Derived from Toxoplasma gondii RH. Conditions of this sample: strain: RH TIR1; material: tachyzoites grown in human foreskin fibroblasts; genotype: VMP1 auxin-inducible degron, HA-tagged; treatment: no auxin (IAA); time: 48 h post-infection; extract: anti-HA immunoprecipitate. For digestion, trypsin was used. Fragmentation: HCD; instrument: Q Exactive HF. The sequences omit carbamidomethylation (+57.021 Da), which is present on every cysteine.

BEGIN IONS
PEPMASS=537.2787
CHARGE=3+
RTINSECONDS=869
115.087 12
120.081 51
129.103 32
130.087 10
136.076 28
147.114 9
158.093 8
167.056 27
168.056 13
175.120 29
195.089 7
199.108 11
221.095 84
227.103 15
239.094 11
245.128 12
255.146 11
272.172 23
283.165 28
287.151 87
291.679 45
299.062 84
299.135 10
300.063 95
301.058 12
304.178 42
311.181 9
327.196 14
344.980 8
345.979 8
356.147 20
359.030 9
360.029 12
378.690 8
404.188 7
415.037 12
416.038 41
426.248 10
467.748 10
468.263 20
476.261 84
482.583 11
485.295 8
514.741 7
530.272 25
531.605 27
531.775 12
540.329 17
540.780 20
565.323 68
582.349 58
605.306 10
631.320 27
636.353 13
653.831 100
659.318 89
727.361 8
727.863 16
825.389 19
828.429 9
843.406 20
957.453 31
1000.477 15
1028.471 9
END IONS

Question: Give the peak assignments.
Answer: 175.12 [y1 +R], 272.17 [y2 +P], 485.30 [y4 +GR], 582.35 [y5 +P], 291.68 [y5^2], 327.20 [y6^2 +A], 476.26 [y9^2 +PSN], 540.78 [y10^2 +E], 605.31 [y11^2 +E], 653.83 [y12^2 +P], 304.18 [b2 +FR], 530.27 [b4 +PE], 659.32 [b5 +E], 378.69 [b6^2 +P], 843.41 [b7 +S], 957.45 [b8 +N], 1028.47 [b9 +A], 514.74 [b9^2], 158.09 [y1-NH3], 255.15 [y2-NH3], 468.26 [y4-NH3], 565.32 [y5-NH3], 283.17 [y5-NH3^2], 636.35 [y6-NH3], 467.75 [y9-NH3^2], 531.78 [y10-H2O^2], 287.15 [b2-NH3], 825.39 [b7-H2O], 631.32 [a5], 531.61 [prec-NH3^3], 199.11 [int(PE-CO)], 227.10 [int(PE)], 299.14 [int(PSN)], 311.18 [int(PGR)], 356.15 [int(PEE)], 120.08 [imm. F]

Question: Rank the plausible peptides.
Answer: FRPEEPSNAPGRPR
Confidence: very strong

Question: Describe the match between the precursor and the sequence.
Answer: Calc. m/z 537.2780, error +1.4 ppm.